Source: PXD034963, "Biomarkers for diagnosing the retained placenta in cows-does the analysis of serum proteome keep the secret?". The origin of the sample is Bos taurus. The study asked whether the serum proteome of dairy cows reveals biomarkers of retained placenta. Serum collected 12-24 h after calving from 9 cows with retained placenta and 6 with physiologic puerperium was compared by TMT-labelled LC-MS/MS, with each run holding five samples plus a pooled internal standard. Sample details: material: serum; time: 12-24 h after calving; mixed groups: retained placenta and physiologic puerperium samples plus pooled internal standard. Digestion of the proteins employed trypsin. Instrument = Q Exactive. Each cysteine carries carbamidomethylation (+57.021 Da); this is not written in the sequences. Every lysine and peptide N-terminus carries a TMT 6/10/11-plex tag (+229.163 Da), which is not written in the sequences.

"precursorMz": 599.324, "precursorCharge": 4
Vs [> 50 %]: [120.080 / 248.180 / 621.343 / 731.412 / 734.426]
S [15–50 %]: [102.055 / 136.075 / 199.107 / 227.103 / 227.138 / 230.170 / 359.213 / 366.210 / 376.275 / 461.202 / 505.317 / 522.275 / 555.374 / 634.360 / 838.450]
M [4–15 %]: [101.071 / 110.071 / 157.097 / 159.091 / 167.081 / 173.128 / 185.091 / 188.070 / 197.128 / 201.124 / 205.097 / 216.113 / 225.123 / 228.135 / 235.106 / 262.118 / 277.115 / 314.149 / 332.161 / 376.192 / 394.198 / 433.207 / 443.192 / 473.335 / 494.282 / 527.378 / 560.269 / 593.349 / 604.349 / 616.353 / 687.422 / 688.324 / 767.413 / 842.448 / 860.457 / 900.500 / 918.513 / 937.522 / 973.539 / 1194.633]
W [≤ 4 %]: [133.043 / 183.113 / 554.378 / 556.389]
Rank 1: EYVLPSFEVQLEPEEK
Confidence in the match: 0.99
Not ruled out: none found
Modifications: only the fixed ones
Elemental formula: C105[13C]8H174N20[15N]2O34
Calculated monoisotopic mass: 2393.2772 Da
Intensity explained: 69%
Bond coverage: 12 of 15
Protein match: Complement C3 (C3, Q2UVX4)
Position in protein: 225-240
Precursor neutral mass: 2393.267 Da
Peak identities: y1 at 376.275, y2 at 505.317, y3 at 634.360, y4 at 731.412, y4 2+ at 366.210, y5 at 860.457, y6 at 973.539, b1 at 359.213, b2 at 522.275, b3 at 621.343, b4 at 734.426, b6 at 918.513, b8 at 1194.633, y3-H2O at 616.353, y5-H2O at 842.448, b6-H2O at 900.500, a2 at 494.282, a3 at 593.349, int(PS-CO) at 157.097, int(PS-H2O) at 167.081, int(PS) at 185.091, int(EP-CO) at 199.107, int(EP) at 227.103, int(VQ) at 228.135, int(SF) at 235.106, int(FE) at 277.115, int(PSF-H2O) at 314.149, int(PSF) at 332.161, int(PSFE) at 461.202, int(PSFEV) at 560.269, imm Q at 101.071, imm E at 102.055, imm F at 120.080, imm Y at 136.075, whole tag at 230.170